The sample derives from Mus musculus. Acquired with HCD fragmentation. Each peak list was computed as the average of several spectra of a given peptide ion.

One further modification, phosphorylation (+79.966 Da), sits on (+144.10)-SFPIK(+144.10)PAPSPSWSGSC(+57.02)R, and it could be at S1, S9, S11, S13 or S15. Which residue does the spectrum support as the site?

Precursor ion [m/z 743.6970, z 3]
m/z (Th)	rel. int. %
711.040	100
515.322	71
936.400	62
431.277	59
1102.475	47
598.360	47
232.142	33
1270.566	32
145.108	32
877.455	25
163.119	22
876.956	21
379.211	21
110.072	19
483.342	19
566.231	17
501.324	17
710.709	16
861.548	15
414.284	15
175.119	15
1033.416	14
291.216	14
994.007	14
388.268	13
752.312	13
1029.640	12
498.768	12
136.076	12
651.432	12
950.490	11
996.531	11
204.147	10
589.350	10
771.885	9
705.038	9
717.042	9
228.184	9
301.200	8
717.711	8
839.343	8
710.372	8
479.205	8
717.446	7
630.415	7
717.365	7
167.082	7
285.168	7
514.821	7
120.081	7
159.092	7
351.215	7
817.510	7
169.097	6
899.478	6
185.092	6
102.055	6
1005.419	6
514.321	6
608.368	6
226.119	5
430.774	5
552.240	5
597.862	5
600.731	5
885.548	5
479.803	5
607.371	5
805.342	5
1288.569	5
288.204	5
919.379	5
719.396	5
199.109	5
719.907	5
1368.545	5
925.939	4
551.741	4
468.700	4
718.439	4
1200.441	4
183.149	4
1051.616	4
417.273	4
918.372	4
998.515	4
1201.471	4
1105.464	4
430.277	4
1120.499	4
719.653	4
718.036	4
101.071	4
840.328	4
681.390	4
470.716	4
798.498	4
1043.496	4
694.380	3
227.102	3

The site is S9, and the peptide is written (+144.10)-SFPIK(+144.10)PAPS(+79.97)PSWSGSC(+57.02)R. When tested against y8^2+ at 468.700, y7 at 839.343 and y8 at 936.400, the placement at S9 holds and the placement at S11 does not. Placement on S9 fits y5 at 566.231, y6 at 752.312 and y8 at 936.400; placement on S13 does not. Looking at y5 at 566.231, y6 at 752.312 and y8 at 936.400, the match is with S9, not with S15.

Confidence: 0.99
Peak labels:
ion	m/z
immonium F	120.08
tag ion	145.11
immonium W	159.09
internal PS-H2O	167.08
internal PA	169.10
y1	175.12
internal PS	185.09
a1	204.15
b1	232.14
a2	351.22
b2	379.21
b5^2+	431.28
y8^2+	468.70
y4	479.21
b6^2+	479.80
internal PIK(+144.10)	483.34
b7^2+	515.32
y10-H3PO4^2+	551.74
y10-H3PO4^2+ isotope	552.24
y5	566.23
b4	589.35
b9-H3PO4^2+	598.36
y10^2+	600.73
internal FPIK(+144.10)	630.42
internal PIK(+144.10)PA	651.43
p-H3PO4^3+	711.04
y6	752.31
y13-H3PO4^2+	771.89
y7	839.34
b5	861.55
y15-H3PO4^2+	876.96
y15-H3PO4^2+ isotope	877.46
y8-NH3	919.38
y15^2+	925.94
y8	936.40
y16-H3PO4^2+	950.49
y9-H3PO4	1005.42
b7	1029.64
y10-H3PO4	1102.48
y10	1200.44
y12-H3PO4	1270.57
y12	1368.55